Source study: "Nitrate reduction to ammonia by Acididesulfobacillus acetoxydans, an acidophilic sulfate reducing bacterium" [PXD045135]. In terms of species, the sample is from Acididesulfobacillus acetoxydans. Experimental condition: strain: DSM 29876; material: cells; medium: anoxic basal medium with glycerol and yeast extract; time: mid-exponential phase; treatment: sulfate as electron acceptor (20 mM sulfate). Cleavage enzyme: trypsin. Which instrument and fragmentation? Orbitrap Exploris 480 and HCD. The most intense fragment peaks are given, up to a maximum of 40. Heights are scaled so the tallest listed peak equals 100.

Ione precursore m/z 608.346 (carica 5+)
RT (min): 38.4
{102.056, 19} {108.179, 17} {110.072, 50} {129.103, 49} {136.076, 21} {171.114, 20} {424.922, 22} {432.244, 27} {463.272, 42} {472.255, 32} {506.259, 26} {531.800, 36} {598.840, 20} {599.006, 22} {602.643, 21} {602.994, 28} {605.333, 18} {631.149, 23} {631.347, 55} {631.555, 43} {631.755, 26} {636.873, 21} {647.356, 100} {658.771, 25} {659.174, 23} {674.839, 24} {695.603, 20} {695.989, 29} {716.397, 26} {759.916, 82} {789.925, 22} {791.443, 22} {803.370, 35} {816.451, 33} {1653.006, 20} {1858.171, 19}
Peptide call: LLRERYPEVHIISGLSNVSFGLPERR 60%
Measured neutral mass: 3036.694 Da
Ion assignments: E immonium at 102.056, H immonium at 110.072, Y immonium at 136.076, y8-H2O²⁺ at 472.255, y11²⁺ at 631.347, b10²⁺ at 647.356, y13²⁺ at 716.397, y14²⁺ at 759.916, y15²⁺ at 816.451